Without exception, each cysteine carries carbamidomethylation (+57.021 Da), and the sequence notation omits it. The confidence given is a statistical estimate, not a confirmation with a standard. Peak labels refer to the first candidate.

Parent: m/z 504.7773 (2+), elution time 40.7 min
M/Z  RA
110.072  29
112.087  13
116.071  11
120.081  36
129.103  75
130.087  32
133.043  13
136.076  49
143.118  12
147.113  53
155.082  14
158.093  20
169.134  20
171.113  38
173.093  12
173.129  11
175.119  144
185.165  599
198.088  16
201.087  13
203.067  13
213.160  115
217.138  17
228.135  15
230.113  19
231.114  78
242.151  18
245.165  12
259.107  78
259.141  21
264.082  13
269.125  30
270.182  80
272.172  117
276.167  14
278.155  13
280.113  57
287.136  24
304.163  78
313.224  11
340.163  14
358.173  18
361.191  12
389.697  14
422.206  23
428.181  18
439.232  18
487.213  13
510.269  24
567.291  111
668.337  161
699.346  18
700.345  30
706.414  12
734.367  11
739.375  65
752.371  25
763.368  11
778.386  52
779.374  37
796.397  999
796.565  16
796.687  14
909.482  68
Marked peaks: [(796.397, "y8"), (185.165, "a2"), (668.337, "y6"), (175.119, "y1"), (213.160, "b2"), (567.291, "y5"), (270.182, "b3"), (909.482, "y9"), (739.375, "y7"), (778.386, "y8-H2O"), (136.076, "imm. Y"), (171.113, "int(IG)"), (779.374, "y8-NH3"), (510.269, "y4"), (287.136, "int(GATG)"), (422.206, "y3-NH3"), (259.141, "y2-NH3"), (158.093, "y1-NH3"), (230.113, "int(GAT)"), (439.232, "y3"), (242.151, "int(IGA)"), (276.167, "y2"), (155.082, "int(AT-H2O)"), (389.697, "y8-H2O²⁺"), (112.087, "imm. R-NH3"), (173.093, "int(AT)"), (143.118, "int(IG-CO)")]
Proposed peptide: VIGATGAYTR
Confidence: 0.99
Mods: none | Chemical formula: C44H73N13O14 | Calculated monoisotopic mass: 1007.5400 Da | Bond coverage: 9 of 9 | Precursor neutral mass: 1007.540 Da | Order not fixed by the main ion series: none

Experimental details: organism=Bombyx mori. Conditions of this sample: material: whole animal; time: pupa, day 3 post-pupation; stage: pupa. The protease used was trypsin. Tandem mass spectra were obtained on Orbitrap Exploris 480 by means of HCD fragmentation.